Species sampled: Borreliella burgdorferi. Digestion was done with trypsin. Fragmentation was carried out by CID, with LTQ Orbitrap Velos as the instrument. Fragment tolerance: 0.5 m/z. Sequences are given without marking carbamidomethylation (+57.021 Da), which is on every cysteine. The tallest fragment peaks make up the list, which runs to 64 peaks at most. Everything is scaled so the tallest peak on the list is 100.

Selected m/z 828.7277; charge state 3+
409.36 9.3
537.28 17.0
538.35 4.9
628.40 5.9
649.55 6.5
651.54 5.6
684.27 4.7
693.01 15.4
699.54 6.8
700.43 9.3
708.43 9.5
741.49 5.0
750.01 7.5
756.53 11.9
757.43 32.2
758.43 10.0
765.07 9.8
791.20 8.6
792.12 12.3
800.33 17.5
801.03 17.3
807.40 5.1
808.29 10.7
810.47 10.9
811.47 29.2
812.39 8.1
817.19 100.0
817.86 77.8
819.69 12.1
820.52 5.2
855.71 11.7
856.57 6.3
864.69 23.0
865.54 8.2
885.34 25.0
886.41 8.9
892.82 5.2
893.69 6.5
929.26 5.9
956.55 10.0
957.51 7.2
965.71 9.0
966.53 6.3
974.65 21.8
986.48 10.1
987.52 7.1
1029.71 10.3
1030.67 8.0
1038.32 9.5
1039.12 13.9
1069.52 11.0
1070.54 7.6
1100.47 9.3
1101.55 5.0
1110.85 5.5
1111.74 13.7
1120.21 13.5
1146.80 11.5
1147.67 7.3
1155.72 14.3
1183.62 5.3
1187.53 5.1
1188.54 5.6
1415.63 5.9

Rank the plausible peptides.
#1 KAEDALQEALNNSNTQGYQYAR	99%

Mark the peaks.
409.36  y3
537.28  y4
538.35  y4 iso1
628.40  b6
649.55  b12++
651.54  y11++
693.01  b13++
700.43  y5
708.43  y12++
750.01  b14++
757.43  y6
758.43  y6 iso1
765.07  y13++
800.33  y14++ or b15++
864.69  b16++
885.34  y7 or b8
892.82  b17++
929.26  y16++
956.55  b9
957.51  b9 iso1
965.71  b18-H2O++
974.65  b18++
986.48  y8
987.52  y8 iso1
1029.71  b19-H2O++
1038.32  b19++
1069.52  b10
1070.54  b10 iso1
1100.47  y9
1101.55  y9 iso1
1120.21  b20++
1146.80  b21-H2O++
1155.72  b21++
1183.62  b11
1187.53  y10
1415.63  y12

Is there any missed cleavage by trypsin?
missed=1; after K1.